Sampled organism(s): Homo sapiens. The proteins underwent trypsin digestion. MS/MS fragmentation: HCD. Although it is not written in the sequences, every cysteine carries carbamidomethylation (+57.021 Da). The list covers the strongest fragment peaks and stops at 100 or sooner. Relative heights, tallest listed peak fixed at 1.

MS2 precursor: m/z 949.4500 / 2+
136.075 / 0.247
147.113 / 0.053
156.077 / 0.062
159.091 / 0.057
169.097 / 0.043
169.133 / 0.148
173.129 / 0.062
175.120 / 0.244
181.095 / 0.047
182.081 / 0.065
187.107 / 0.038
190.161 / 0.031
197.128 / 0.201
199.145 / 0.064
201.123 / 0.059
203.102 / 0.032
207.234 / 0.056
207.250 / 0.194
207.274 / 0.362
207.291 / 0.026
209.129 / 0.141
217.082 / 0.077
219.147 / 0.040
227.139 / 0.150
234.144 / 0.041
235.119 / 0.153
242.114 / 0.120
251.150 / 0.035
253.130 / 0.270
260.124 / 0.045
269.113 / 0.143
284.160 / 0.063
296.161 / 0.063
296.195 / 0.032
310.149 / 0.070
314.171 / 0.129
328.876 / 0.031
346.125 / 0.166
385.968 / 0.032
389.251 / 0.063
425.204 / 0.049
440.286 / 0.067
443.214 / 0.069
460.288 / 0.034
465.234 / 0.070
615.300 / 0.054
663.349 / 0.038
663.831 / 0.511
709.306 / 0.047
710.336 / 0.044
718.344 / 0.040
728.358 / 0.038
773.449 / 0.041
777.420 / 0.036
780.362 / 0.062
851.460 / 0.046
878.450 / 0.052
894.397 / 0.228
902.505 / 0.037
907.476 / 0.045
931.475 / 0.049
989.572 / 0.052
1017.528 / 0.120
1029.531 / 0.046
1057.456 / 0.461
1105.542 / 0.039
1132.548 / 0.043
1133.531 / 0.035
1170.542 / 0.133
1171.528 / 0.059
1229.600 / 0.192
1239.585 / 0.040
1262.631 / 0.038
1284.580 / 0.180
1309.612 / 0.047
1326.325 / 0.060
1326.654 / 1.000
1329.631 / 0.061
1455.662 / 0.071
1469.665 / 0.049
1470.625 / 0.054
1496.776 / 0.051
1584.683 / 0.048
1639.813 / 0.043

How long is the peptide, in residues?
17 amino acid residues.

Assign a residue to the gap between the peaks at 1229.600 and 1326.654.
The gap amounts to 97.054; the matching residue is proline (P) at residue mass 97.053.

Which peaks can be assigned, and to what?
{"y(12)": 1326.65, "y(12)^2": 663.83, "y(1)": 175.12, "y(11)": 1229.60, "internal SEE": 346.13, "b(2)": 227.14, "b(2)-18": 209.13, "b(3)": 314.17, "y(9)": 1017.53, "b(4)": 443.21, "a(2)": 199.15, "y(3)": 389.25, "b(3)-18": 296.16, "y(11)^2": 615.30, "b(4)-18": 425.20, "y(10)": 1132.55, "y(7)": 773.45, "y(13)^2": 728.36, "y(4)": 460.29}

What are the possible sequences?
[+42.0106]-LASEEPPDDEEALATIR
Match confidence: 0.99

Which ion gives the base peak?
At m/z 1326.654 the ion is y(12), which denotes the last 12 residues (PPDDEEALATIR), charge 1+.

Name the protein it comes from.
Ataxin-10 (ATXN10, Q9UBB4), residues 289 to 305.

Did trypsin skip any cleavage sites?
The peptide contains none.